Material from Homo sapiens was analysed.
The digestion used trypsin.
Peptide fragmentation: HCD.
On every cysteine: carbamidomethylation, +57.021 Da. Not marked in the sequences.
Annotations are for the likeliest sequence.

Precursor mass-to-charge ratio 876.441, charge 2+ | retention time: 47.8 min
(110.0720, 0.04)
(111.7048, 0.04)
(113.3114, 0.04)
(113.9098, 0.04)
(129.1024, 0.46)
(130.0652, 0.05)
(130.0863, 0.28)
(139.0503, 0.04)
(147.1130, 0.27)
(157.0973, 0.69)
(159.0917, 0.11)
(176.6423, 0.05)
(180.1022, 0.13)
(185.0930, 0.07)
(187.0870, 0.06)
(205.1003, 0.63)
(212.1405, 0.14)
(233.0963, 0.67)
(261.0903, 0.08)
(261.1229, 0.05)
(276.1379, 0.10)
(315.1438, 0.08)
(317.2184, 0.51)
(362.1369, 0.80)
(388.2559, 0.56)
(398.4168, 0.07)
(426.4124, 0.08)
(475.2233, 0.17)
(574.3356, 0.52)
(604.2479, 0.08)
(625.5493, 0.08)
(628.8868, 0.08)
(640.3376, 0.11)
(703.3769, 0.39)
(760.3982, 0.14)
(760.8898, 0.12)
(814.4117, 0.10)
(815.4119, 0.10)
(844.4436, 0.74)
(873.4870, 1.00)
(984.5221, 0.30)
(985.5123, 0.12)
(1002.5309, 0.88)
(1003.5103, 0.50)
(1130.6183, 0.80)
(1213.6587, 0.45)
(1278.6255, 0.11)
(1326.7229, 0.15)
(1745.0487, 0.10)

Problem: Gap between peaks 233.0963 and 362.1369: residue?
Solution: With a residue mass of 129.0426, glutamate (E) matches the gap of 129.0406.

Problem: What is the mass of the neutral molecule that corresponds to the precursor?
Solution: (m/z − 1.00728) × 2 = 1750.867 Da.

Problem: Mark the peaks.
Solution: 147.1130 = y1 +K, 317.2184 = y3 +GL, 388.2559 = y4 +A, 574.3356 = y5 +W, 703.3769 = y6 +E, 873.4870 = y8 +GL, 1002.5309 = y9 +E, 1130.6183 = y10 +K, 760.3982 = y13(2+) +ELM[Oxidation], 233.0963 = b2 +TM, 362.1369 = b3 +E, 475.2233 = b4 +L, 129.1024 = y1-H2O, 130.0863 = y1-NH3, 984.5221 = y9-H2O, 985.5123 = y9-NH3, 1213.6587 = y11-CH4SO, 604.2479 = b5-H2O, 205.1003 = a2, 844.4436 = precursor-CH4SO(2+), 261.0903 = ME internal, 276.1379 = M[Oxidation]K internal, 315.1438 = WAG internal, 159.0917 = immonium W

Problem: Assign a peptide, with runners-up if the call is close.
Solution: TMELM[Oxidation]KEGLEWAGLK (prob. 99%)